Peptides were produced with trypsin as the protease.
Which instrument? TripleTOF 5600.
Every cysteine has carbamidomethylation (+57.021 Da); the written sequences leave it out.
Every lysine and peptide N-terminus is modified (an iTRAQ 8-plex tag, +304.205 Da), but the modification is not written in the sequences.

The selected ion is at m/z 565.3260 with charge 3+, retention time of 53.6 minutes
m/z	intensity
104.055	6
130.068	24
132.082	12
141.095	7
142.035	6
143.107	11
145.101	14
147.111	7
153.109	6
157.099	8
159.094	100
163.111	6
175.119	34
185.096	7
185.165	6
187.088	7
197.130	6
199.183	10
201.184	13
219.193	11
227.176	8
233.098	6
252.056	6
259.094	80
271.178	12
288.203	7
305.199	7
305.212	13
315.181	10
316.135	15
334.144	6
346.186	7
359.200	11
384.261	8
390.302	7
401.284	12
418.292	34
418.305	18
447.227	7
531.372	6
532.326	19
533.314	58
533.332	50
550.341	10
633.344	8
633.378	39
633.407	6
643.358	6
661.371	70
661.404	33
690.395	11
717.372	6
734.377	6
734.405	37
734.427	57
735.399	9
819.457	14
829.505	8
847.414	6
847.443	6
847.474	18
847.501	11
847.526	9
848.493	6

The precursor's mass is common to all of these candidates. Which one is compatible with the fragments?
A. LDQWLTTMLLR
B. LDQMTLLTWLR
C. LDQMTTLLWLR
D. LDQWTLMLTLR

Option A. Matching the b and y ions to the spectrum gives 11 for A, 5 for B, 5 for C and 8 for D.

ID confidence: good, 90%
Annotated peaks: 175.119 -> y1; 288.203 -> y2; 401.284 -> y3; 532.326 -> y4; 633.378 -> y5; 734.427 -> y6; 847.501 -> y7; 418.292 -> b1; 533.332 -> b2; 661.371 -> b3; 847.474 -> b4; 271.178 -> y2-NH3; 384.261 -> y3-NH3; 359.200 -> y6-NH3 2+; 829.505 -> y7-H2O; 390.302 -> a1; 227.176 -> internal LL; 334.144 -> internal TTM; 447.227 -> internal LTTM; 104.055 -> immonium M; 159.094 -> immonium W; 305.212 -> whole tag